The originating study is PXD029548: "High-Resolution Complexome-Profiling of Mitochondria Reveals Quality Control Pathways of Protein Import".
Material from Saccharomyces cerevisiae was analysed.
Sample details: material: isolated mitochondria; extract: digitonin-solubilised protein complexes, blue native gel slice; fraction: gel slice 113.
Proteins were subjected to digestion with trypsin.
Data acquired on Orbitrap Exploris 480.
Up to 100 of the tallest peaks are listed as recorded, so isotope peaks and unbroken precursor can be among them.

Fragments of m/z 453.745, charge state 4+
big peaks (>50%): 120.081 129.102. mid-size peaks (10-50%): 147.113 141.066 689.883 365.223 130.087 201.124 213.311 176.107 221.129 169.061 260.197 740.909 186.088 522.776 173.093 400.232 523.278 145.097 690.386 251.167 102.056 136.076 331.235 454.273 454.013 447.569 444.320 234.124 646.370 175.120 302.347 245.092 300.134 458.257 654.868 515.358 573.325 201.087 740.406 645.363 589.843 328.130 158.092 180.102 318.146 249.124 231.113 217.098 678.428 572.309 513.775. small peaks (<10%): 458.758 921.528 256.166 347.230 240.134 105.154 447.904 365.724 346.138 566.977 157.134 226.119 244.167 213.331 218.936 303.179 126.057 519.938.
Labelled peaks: Imm-E (102.056) | Imm-F (120.081) | y1-H2O (129.102) | y1-NH3 (130.087) | Imm-Y (136.076) | y1 (147.113) | a2 (158.092) | b2-NH3 (169.061) | b2 (186.088) | internal ALA (256.166) | y2 (260.197) | y3 (331.235) | y4 (444.320) | y5 (515.358) | y10²⁺ (589.843) | y11-H2O²⁺ (645.363) | y12²⁺ (689.883) | y12²⁺ iso1 (690.386) | y13²⁺ (740.406) | y13²⁺ iso1 (740.909)
ID: ANFTAEEKDKYALALK
Assignment confidence: 99%
PTMs: none | Theoretical neutral mass: 1810.9465 Da | Source protein: Mitochondrial import receptor subunit TOM70 (TOM70, P07213) | Species: Saccharomyces cerevisiae